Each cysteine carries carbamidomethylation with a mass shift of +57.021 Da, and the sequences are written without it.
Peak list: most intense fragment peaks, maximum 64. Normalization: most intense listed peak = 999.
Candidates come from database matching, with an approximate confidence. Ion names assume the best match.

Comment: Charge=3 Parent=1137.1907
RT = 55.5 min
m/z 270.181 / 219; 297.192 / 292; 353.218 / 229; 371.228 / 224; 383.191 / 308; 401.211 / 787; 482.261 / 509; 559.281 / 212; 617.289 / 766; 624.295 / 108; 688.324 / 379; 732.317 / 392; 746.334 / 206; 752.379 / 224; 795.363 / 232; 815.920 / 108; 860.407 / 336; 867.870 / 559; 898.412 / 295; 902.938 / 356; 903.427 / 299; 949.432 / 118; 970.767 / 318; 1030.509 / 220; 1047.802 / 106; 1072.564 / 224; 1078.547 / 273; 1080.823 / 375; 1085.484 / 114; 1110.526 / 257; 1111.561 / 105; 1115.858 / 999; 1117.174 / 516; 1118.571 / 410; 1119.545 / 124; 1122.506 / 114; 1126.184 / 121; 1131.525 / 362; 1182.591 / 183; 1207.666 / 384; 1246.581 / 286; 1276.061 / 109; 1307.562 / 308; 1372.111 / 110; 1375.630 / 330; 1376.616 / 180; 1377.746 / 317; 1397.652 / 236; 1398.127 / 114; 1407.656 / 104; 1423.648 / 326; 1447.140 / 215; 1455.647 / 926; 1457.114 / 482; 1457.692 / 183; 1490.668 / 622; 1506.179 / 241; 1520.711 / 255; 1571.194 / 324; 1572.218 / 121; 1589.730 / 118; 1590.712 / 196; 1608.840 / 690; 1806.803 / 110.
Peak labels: y3 401.211, y5 617.289, y6 732.317, y7 860.407, y9 1030.509, y10++ 559.281, y11 1246.581, y12 1375.630, y12++ 688.324, y13 1490.668, y14 1589.730, y14++ 795.363, y23++ 1307.562, y26++ 1455.647, b3 270.181, b4 371.228, b11 1111.561, b12 1182.591, y25-H2O++ 1398.127, y26-CH4SO++ 1423.648, y26-NH3++ 1447.140, b4-H2O 353.218, b5-H2O 482.261, precursor-CH4SO+++ 1115.858, precursor-NH3+++ 1131.525, internal-PAK 297.192
First choice: AVVTEPAKGEEAFQM[Oxidation]SEVDEESGLKDSEPER, near certain
Modifications: oxidation on M15; Calculated monoisotopic mass: 3408.5515 Da; Intensity explained: 50%; Bond coverage: 16 of 30; Source protein: Zinc finger protein 638 (ZNF638, Q14966); Organism: Homo sapiens; Order not fixed by the main ion series: A1-V3, P6-K8, G9-E11, F13-E17, G23-L24, S27-E28, P29-R31

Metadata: The sample originates from Homo sapiens. Sample details: method: label-free. The protease used was trypsin. The fragmentation method was HCD.